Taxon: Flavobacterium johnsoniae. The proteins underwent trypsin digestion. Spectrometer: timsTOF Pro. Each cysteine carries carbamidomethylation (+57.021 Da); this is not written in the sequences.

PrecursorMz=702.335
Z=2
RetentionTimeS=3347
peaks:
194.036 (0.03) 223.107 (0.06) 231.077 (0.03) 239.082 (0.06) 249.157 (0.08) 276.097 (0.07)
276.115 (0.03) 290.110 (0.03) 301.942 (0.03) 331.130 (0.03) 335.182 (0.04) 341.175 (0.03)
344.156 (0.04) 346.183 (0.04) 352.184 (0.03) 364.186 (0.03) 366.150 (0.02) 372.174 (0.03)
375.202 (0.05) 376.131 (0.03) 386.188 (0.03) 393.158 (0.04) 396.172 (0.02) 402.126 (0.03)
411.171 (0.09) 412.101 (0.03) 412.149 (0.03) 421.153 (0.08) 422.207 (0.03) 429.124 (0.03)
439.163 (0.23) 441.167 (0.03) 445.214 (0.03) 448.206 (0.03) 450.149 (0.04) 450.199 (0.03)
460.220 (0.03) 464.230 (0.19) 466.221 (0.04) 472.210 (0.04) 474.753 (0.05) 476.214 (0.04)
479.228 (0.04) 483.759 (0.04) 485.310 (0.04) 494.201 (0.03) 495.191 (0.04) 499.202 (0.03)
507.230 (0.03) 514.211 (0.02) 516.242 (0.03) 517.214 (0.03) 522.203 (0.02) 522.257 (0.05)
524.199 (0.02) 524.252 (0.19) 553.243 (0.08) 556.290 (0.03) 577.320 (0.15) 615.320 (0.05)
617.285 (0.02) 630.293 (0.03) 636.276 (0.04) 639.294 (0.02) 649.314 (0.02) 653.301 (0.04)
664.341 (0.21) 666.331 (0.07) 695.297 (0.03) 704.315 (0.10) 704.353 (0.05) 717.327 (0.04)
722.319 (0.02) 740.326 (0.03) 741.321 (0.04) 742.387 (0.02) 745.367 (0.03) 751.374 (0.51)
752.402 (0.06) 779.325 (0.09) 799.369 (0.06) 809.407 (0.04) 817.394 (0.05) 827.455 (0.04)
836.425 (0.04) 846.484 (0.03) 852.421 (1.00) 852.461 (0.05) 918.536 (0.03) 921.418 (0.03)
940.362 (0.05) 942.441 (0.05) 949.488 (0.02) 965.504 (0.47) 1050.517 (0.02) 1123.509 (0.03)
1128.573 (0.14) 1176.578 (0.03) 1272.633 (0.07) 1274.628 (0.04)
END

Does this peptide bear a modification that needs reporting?
No, there is none to report.

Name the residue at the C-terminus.
Residue: arginine (R).

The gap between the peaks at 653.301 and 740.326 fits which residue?
The distance between the peaks is 87.025, which fits the residue mass of serine (S), 87.032.

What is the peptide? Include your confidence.
MGSYITSSIGTMR
Match confidence: 99%
Next best: none in contention

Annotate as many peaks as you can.
276.097 b3; 364.186 SYI internal; 411.171 a4; 421.153 b4-18; 439.163 b4; 464.230 y4; 577.320 y5; 653.301 b6; 664.341 y6; 722.319 b7-18; 740.326 b7; 751.374 y7; 852.421 y8; 965.504 y9; 1128.573 y10; 1272.633 y12

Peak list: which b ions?
b3, b4, b6 and b7.